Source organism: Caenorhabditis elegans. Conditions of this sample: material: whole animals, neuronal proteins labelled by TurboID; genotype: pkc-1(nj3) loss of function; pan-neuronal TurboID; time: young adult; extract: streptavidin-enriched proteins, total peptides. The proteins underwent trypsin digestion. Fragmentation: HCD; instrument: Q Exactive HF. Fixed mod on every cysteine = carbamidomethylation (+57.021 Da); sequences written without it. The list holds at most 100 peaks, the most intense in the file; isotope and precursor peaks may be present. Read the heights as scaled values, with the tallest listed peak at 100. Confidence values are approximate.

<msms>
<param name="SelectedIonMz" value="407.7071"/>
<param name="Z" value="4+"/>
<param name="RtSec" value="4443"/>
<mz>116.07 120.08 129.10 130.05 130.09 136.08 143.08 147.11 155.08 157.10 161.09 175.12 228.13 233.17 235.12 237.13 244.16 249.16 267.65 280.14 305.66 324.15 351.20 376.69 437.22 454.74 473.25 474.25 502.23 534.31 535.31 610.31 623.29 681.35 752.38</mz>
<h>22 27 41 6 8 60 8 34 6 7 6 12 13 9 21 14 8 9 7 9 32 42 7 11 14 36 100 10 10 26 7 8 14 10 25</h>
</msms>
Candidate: WHIGEPGVAAHPNSR, probability 0.99
Modifications: none; Molecular formula: C72H106N24O20; Theoretical neutral mass: 1626.8015 Da; Matched intensity: 64%; Cleavages seen: 9 of 14; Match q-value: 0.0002; Protein match: Phosphoenolpyruvate carboxykinase [GTP] (pck-2, O02286); Protein's organism: Caenorhabditis elegans; Precursor neutral mass: 1626.799 Da; Stretches of unproven order: W1-H2, G4-E5, G7-V8, P12-S14
Peak labels: y1 +R at 175.12, y4 +PNS at 473.25, y4++ at 237.13, y5 +H at 610.31, y5++ at 305.66, y6 +A at 681.35, y7 +A at 752.38, y7++ at 376.69, y9++ +GV at 454.74, b2 +WH at 324.15, b3 +I at 437.22, b5 +GE at 623.29, internal GV-CO at 129.10, internal AA at 143.08, internal PG at 155.08, internal GV at 157.10, internal GVA at 228.13, internal HP at 235.12, internal AAH at 280.14, y4 M+1 at 474.25